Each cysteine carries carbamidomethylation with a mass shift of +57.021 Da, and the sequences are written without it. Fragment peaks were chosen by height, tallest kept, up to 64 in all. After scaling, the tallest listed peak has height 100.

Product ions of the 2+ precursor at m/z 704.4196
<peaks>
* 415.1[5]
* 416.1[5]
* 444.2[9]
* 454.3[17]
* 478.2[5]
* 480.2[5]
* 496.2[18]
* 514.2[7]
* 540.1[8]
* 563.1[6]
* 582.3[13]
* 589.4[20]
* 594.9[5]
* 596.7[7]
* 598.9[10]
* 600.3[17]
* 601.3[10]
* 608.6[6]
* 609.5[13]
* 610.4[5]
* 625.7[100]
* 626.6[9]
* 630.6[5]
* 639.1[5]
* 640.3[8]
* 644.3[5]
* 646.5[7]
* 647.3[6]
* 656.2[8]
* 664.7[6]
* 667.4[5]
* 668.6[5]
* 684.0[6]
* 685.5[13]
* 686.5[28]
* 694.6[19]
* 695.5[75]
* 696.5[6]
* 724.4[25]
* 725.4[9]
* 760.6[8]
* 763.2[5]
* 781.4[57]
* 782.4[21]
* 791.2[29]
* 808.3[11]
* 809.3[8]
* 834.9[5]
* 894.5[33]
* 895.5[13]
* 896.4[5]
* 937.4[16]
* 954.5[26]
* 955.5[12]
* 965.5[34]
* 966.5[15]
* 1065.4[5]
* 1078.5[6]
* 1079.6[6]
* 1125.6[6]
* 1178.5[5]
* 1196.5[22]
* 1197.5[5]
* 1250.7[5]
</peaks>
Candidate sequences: {"ETVLALGGGRPPLK": 0.99}
Modified residues: none; Explained intensity: 48%; Protein: oligopeptidase A (KP509_12G069900, A0A8T2TK49); Position in protein: 771-784; Precursor neutral mass: 1406.825 Da; Residues the ladder does not order: E1-T2, P11-K14
Identified fragments:
454.3: y_4
496.2: b_5-H2O
514.2: b_5
540.1: y_11^2+
589.4: y_12^2+
609.5: b_6-H2O
610.4: y_5
667.4: y_6
695.5: p-H2O^2+
724.4: y_7
725.4: y_7 isotope
781.4: y_8
782.4: y_8 isotope
894.5: y_9
895.5: y_9 isotope
937.4: b_10-NH3
954.5: b_10
955.5: b_10 isotope
965.5: y_10
966.5: y_10 isotope

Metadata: Species: Ceratopteris richardii. Experimental condition: run type: fraction series; material: frond extract; extract: native extract, size exclusion chromatography. Digested with trypsin. The instrument in this experiment was Orbitrap Fusion. Low-resolution MS/MS; allow 0.5 m/z on fragment masses.